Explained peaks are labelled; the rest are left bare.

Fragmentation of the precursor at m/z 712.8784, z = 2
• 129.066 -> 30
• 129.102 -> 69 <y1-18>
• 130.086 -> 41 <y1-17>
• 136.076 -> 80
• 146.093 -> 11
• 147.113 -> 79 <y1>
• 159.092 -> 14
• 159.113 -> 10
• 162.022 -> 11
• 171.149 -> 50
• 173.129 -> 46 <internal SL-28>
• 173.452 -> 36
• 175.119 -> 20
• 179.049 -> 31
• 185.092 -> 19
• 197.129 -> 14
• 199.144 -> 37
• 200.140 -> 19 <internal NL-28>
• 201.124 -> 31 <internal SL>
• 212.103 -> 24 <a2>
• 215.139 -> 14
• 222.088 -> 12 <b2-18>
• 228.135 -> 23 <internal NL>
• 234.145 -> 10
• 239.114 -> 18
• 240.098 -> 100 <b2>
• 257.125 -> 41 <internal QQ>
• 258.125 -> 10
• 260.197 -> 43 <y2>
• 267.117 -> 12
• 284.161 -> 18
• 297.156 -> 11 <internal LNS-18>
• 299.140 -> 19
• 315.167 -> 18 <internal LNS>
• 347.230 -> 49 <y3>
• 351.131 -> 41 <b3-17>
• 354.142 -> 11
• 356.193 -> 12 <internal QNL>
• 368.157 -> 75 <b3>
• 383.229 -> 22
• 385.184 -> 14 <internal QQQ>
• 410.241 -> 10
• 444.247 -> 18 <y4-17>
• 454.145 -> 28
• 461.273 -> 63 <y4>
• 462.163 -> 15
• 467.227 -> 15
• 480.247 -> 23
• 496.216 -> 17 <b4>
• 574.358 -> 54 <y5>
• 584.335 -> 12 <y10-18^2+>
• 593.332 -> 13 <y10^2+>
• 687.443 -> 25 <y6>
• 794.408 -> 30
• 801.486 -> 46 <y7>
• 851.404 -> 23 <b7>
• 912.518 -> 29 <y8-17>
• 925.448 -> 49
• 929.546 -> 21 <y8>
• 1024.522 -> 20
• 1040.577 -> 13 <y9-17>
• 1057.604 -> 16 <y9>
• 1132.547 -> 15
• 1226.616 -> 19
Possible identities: {"(pyro)-QQQQQNLLNSLK": "99%"}
Precursor error: +0.2 ppm | Matched intensity: 60% | Backbone bonds with an ion: 10 of 11 | Organism: Fusobacterium nucleatum | Precursor neutral mass: 1423.742 Da | Residues whose order the peaks leave open: Q1-Q2

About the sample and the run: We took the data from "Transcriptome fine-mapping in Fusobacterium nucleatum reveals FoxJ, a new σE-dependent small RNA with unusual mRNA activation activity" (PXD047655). The material is from Fusobacterium nucleatum subsp. nucleatum ATCC 23726. Protease for the digest: trypsin. Precursors were fragmented using HCD; instrument: Orbitrap Fusion.